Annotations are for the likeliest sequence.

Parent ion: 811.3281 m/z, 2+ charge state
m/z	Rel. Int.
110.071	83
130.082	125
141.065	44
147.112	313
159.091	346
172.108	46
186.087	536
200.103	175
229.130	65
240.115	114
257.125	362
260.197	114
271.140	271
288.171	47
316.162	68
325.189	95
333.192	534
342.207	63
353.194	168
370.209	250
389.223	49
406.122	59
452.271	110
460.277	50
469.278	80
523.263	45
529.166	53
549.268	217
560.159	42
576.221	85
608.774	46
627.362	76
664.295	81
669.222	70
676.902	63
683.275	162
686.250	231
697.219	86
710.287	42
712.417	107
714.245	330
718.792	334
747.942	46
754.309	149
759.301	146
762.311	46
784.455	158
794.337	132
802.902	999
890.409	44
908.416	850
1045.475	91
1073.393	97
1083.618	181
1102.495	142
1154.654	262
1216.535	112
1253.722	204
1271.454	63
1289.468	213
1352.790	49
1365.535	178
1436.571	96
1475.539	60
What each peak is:
| m/z | ion |
|---|---|
| 147.11 | y1 |
| 333.19 | y2 |
| 549.27 | y4 |
| 664.30 | y5 |
| 908.42 | y7 |
| 1045.48 | y8 |
| 1102.50 | y9 |
| 1216.54 | y10 |
| 608.77 | y10^2+ |
| 1365.54 | y11 |
| 683.28 | y11^2+ |
| 1436.57 | y12 |
| 718.79 | y12^2+ |
| 754.31 | y13^2+ |
| 186.09 | b2 |
| 257.13 | b3 |
| 406.12 | b4 |
| 714.25 | b7 |
| 1073.39 | b10 |
| 1289.47 | b12 |
| 1475.54 | b13 |
| 316.16 | y2-NH3 |
| 794.34 | y6-NH3 |
| 890.41 | y7-H2O |
| 560.16 | b6-NH3 |
| 697.22 | b7-NH3 |
| 1271.45 | b12-H2O |
| 229.13 | a3 |
| 686.25 | a7 |
| 762.31 | PFDSEW internal |
| 110.07 | immonium H |
| 159.09 | immonium W |
First choice: NAAC[+45.9877]NGHPFDSEWK (99%)
Chemical formula: C69H96N20O22S2 | Monoisotopic mass: 1620.6449 Da | Precursor error: -2.0 ppm | Bonds covered: 11 of 13 | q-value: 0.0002 | From protein: CVNH domain-containing protein (HPBE_LOCUS6989, A0A3P7X8M9) | Organism: Heligmosomoides polygyrus | Precursor neutral mass: 1620.642 Da

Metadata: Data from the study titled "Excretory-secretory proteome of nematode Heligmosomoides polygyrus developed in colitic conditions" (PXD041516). The origin of the sample is Heligmosomoides polygyrus bakeri. Enzymatic digestion was performed using trypsin. Spectra from LTQ Orbitrap Elite.